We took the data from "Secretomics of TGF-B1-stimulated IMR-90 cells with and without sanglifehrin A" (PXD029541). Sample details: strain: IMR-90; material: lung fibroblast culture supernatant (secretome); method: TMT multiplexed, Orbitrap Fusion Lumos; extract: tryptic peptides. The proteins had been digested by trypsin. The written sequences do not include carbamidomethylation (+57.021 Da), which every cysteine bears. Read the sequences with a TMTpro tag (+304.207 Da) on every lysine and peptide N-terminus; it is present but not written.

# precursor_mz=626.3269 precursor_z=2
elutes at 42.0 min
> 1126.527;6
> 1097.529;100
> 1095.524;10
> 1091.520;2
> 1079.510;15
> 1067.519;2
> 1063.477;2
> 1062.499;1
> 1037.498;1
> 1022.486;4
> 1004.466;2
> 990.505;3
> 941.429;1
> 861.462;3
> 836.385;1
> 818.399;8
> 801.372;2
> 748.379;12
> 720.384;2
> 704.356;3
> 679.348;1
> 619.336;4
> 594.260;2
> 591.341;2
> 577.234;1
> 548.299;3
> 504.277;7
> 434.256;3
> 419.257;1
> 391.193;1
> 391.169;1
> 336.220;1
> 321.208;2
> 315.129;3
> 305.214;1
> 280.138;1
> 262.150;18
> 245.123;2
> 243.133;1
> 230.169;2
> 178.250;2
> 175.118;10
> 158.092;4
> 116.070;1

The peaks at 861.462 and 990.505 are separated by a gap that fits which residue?
Observed 129.043, residue mass 129.043, matched to glutamate (E).

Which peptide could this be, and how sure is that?
ENAELESR
Certainty: 0.99

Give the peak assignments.
y2 (262.150), b4 (748.379), y1 (175.118), y7 (818.399), y4 (504.277), b3 (619.336), y1-NH3 (158.092), b2 (548.299), b5 (861.462), b6 (990.505), y6 (704.356), b1 (434.256), internal NAE (315.129), y2-NH3 (245.123), y7-NH3 (801.372), a4 (720.384), a3 (591.341), y3 (391.193), whole tag (305.214)

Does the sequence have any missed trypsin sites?
No, none.

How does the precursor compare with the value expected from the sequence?
Calculation gives m/z 626.3286, hence an error of -2.8 ppm.